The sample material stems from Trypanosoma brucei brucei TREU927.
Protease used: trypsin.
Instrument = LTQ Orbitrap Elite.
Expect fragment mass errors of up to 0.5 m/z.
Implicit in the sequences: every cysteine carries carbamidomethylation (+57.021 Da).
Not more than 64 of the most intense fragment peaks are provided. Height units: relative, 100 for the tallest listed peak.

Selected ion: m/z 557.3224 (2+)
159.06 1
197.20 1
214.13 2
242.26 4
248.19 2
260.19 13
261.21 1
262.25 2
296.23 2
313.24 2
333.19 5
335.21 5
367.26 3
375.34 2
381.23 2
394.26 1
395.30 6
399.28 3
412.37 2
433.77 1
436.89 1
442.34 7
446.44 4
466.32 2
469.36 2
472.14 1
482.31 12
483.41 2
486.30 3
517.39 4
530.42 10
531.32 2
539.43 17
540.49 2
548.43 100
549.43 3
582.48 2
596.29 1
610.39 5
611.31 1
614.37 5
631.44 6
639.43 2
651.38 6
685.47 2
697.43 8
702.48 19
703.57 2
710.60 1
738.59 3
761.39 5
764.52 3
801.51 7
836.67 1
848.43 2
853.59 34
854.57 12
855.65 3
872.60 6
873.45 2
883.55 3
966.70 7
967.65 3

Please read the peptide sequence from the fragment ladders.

At charge 2+, a precursor m/z of 557.3224 gives a neutral mass of 1112.630 Da.

From a start of water plus a proton (19.018), the y ions read from the C-terminal end:
y2 262.25: +243.23 = maybe D + K/Q, or E + N, or G + W, or R + S; order not shown
y3 333.19: +70.94 = A
y4 446.44: +113.25 = L/I
y5 517.39: +70.95 = A
y6 631.44: +114.05 = N
y7 702.48: +71.04 = A
y8 801.51: +99.03 = V
y9 872.60: +71.09 = A
From the last y ion to the intact peptide (MH+): 241.04 = maybe K/Q + L/I; order not shown

b series read N-terminus first; origin at a proton (1.007):
b2 242.26: +241.25 = maybe K/Q + L/I; order not shown
b3 313.24: +70.98 = A

So far the sequence reads <241.25>AVANALA<243.23>, with masses in place of the unread parts. Any L could be I.

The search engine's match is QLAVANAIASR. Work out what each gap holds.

QL weighs 241.143, for the gap of 241.25.
SR weighs 243.133, for the gap of 243.23.
Whole peptide: calculated 1112.630 Da, measured 1112.630.

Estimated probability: 99%
Ion assignments: 242.26 (b2) | 262.25 (y2) | 313.24 (b3) | 333.19 (y3) | 395.30 (b4-17) | 446.44 (y4) | 466.32 (b5-17) | 517.39 (y5) | 548.43 (prec-18^2) | 614.37 (y6-17) | 631.44 (y6) | 651.38 (b7-17) | 702.48 (y7) | 703.57 (y7 M+1) | 764.52 (b8-17) | 801.51 (y8) | 872.60 (y9) | 873.45 (y9 M+1)